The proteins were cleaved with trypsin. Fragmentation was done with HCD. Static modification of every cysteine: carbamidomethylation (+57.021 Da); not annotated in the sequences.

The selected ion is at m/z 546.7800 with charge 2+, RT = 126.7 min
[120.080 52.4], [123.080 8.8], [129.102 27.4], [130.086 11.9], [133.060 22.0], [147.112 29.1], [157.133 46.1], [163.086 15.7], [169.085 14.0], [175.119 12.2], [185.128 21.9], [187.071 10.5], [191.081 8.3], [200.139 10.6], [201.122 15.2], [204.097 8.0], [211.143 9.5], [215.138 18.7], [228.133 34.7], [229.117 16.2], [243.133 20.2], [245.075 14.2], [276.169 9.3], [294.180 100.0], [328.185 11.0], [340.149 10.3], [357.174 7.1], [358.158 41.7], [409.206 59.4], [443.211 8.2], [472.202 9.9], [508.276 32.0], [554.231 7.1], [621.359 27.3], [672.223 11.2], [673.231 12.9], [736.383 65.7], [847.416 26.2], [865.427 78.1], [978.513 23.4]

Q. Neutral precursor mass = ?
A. By the relation M = (m/z − 1.00728) × 2, M is 1091.545 Da.

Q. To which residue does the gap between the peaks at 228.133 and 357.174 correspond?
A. The gap comes to 129.041. The residue that fits is glutamate (E), residue mass 129.043.

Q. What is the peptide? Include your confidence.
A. [Carbamyl]-ALEDLVDFK
Chance of being right: 99%

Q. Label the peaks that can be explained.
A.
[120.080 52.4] imm(F), [123.080 8.8] unknown, [129.102 27.4] y1-H2O, [130.086 11.9] y1-NH3, [133.060 22.0] unknown, [147.112 29.1] y1, [157.133 46.1] unknown, [163.086 15.7] unknown, [169.085 14.0] unknown, [175.119 12.2] unknown, [185.128 21.9] unknown, [187.071 10.5] unknown, [191.081 8.3] unknown, [200.139 10.6] a2, [201.122 15.2] int. DL-CO, [204.097 8.0] unknown, [211.143 9.5] unknown, [215.138 18.7] int. LE-CO, [228.133 34.7] b2, [229.117 16.2] int. DL, [243.133 20.2] int. LE, [245.075 14.2] int. ED, [276.169 9.3] y2-H2O, [294.180 100.0] y2, [328.185 11.0] int. DLV, [340.149 10.3] int. LED-H2O, [357.174 7.1] b3, [358.158 41.7] int. LED, [409.206 59.4] y3, [443.211 8.2] int. DLVD, [472.202 9.9] b4, [508.276 32.0] y4, [554.231 7.1] unknown, [621.359 27.3] y5, [672.223 11.2] unknown, [673.231 12.9] unknown, [736.383 65.7] y6, [847.416 26.2] y7-H2O, [865.427 78.1] y7, [978.513 23.4] y8